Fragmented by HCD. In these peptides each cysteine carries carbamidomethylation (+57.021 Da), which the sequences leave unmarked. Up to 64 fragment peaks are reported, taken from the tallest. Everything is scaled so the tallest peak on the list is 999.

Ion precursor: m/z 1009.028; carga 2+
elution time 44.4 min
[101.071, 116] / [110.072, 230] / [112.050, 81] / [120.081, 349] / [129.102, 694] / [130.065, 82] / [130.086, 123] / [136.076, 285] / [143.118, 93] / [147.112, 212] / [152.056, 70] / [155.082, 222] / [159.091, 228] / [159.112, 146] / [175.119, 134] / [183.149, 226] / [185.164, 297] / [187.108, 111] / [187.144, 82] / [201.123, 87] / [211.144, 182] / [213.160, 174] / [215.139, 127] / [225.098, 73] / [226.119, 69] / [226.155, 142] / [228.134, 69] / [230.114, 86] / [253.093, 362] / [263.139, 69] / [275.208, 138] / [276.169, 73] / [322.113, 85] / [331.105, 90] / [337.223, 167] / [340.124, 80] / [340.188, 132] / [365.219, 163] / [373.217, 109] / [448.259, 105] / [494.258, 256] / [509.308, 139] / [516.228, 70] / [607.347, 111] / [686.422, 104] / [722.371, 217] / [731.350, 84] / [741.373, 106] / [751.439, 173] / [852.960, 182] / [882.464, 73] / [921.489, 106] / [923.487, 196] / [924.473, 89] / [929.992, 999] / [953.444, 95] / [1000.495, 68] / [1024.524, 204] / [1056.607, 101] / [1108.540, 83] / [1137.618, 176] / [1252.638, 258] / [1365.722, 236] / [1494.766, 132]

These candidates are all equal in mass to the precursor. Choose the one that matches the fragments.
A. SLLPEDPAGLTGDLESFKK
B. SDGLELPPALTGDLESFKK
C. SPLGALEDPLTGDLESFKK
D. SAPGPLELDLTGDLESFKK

D
b and y ions that find a matching peak: 8 for A, 7 for B, 7 for C and 12 for D.

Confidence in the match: almost certain
Fragment assignments: 120.081 [imm(F)], 129.102 [y1-H2O+], 130.086 [y1-NH3+], 147.112 [y1+], 226.119 [int(APG)], 228.134 [a3+], 275.208 [y2+], 340.188 [int(PLE)], 365.219 [int(PGPL)], 494.258 [int(PGPLE)], 509.308 [y4+], 607.347 [int(PGPLEL)], 751.439 [y6+], 852.960 [y15++], 921.489 [y17-NH3++], 923.487 [y8+], 929.992 [y17++], 1024.524 [y9+], 1137.618 [y10+], 1252.638 [y11+], 1365.722 [y12+], 1494.766 [y13+]